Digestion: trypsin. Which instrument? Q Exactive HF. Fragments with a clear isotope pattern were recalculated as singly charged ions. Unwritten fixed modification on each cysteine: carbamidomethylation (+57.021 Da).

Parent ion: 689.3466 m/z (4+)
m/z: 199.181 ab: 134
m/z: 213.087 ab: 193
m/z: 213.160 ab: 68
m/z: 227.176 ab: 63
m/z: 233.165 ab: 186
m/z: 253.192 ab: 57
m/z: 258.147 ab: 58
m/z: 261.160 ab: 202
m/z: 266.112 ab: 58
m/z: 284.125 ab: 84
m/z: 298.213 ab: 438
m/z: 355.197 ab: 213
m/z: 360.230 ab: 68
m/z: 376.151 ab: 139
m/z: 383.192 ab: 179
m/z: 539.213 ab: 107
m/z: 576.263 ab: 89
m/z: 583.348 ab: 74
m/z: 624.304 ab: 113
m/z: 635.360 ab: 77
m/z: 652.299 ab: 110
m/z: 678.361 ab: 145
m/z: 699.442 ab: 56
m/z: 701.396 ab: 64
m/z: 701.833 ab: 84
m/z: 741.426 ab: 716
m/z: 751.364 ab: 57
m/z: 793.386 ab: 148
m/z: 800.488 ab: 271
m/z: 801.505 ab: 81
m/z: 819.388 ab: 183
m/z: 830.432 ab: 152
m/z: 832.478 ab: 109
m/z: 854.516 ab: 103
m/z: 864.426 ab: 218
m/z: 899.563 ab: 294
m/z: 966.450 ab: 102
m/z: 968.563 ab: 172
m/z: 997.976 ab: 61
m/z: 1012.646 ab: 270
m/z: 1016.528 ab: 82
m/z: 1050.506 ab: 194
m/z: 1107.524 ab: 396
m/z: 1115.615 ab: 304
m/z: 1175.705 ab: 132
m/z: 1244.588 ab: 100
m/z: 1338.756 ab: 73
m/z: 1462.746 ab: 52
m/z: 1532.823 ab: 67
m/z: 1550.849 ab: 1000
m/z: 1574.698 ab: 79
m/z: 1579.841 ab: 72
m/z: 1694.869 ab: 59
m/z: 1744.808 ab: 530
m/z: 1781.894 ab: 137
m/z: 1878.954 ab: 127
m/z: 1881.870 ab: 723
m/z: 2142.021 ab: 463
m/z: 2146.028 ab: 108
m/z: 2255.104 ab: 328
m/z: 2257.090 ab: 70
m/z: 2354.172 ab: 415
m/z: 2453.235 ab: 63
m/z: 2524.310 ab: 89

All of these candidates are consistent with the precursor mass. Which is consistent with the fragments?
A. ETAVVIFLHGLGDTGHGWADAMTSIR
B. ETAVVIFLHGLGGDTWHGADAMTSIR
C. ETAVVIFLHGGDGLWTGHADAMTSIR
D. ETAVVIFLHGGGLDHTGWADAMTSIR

A
Looking at matched b and y ions, we get 15 for A, 13 for B, 11 for C and 13 for D.

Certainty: 99%
Peak annotations: 1881.870 is y18, 1744.808 is y17, 2142.021 is y20, 2354.172 is y22, 1107.524 is y10, 2255.104 is y21, 864.426 is y8, 1050.506 is y9, 213.087 is b2-18, 383.192 is b4-18, 793.386 is y7, 678.361 is y6, 1244.588 is y11, 284.125 is b3-18, 701.833 is y13(2+), 1574.698 is y15, 360.230 is int VIF, 2453.235 is y23, 997.976 is y19(2+)